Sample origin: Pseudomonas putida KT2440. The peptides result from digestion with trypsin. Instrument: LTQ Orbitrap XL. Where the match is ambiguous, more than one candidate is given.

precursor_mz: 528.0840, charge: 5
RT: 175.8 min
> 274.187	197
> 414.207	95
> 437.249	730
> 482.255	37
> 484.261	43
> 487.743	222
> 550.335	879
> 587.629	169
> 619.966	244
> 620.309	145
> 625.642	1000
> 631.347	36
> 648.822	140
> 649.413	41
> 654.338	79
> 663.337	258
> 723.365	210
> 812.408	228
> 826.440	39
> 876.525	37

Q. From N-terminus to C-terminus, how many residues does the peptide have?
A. Length: 22 residues.

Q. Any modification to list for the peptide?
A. No, none to report.

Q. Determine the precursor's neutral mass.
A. Neutral mass = 5 × (m/z − 1.00728) = 2635.384 Da.

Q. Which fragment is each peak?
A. 274.187 y2, 437.249 y3, 550.335 y4, 876.525 y7, 414.207 b3, 826.440 b7, 482.255 b8 2+, 648.822 b11 2+, 812.408 b14 2+, 587.629 b15 3+, 625.642 b16 3+, 663.337 b17 3+

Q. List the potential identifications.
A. QREIVAEHGFELVDHNLVLYVR
Estimated confidence: high, 99%

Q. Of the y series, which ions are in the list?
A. y2, y3, y4 and y7.